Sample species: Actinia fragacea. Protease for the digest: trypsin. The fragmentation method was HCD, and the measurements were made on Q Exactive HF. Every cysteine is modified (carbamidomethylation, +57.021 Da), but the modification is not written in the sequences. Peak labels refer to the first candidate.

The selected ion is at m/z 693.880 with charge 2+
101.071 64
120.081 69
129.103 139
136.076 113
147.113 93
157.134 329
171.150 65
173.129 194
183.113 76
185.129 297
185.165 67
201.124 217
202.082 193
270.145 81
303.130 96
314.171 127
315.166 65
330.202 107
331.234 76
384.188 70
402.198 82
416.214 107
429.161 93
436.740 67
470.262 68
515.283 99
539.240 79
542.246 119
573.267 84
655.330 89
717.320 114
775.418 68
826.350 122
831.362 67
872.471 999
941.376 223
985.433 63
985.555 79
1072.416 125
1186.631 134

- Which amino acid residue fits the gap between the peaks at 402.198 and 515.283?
  The spacing comes out at 113.085. That corresponds to leucine or isoleucine (L/I), residue mass 113.084.

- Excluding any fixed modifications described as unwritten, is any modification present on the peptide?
  No modifications to list.

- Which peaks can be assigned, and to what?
  147.113,y1 +K
331.234,y3 +LA
775.418,y7
872.471,y8 +P
436.740,y8^2
985.555,y9 +L
1186.631,y11 +SN
201.124,b2 +VT
402.198,b4 +SN
515.283,b5 +L
129.103,y1-18
183.113,b2-18
270.145,b3-18
384.188,b4-18
173.129,a2
157.134,int LA-28
185.129,int LA
202.082,int SN
303.130,int TSN
315.166,int SNL
416.214,int TSNL
429.161,int PSDE
542.246,int PSDEI
655.330,int PSDEIL

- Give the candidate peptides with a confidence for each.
  VTSNLPSDEILAK
Confidence: secure

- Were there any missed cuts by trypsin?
  Zero missed sites.

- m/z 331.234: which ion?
  Peak m/z 331.234 -> y3: the last 3 residues (LAK), charge 1+.

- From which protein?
  Copper transport protein ATOX1 (LOC116308773, A0A6P8J5W7, Actinia tenebrosa), residues 44 to 56.